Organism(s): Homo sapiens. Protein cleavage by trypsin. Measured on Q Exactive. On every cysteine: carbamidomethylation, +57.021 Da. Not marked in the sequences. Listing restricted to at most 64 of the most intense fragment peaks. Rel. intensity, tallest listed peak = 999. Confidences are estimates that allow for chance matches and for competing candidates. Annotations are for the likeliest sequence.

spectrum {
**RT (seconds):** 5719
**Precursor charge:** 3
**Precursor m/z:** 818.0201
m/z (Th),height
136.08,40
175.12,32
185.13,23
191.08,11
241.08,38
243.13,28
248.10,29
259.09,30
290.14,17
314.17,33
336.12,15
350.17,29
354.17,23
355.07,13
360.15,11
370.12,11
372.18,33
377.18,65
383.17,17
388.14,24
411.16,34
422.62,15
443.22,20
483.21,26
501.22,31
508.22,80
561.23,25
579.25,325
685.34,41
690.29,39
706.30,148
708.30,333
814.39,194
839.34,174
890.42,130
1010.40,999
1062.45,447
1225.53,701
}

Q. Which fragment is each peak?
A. y_1 +R (175.12), y_2 +D (290.14), y_3 +S (377.18), y_4 +M (508.22), y_5 +A (579.25), y_6 +E (708.30), y_7 +M (839.34), y_9 +GN (1010.40), b_2 +IA (185.13), b_3 +Q(deam) (314.17), b_6 +LEE (685.34), b_7 +E (814.39), y_3-17 (360.15), y_6-18 (690.29), y_7-18^2+ (411.16), y_10-17^2+ (561.23), internal EE-18 (241.08), internal Q(deam)L (243.13), internal EE (259.09), internal Q(deam)LE-18 (354.17), internal EEE-18 (370.12), internal Q(deam)LE (372.18), internal EEE (388.14), internal Q(deam)LEE (501.22)

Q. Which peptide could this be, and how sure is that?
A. IAQ(deam)LEEELEEEQGNMEAMSDR 0.98

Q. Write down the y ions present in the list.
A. y1, y2, y3, y4, y5, y6, y7 and y9.

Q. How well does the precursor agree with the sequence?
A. theoretical_mz=818.0212; error=-1.3 ppm.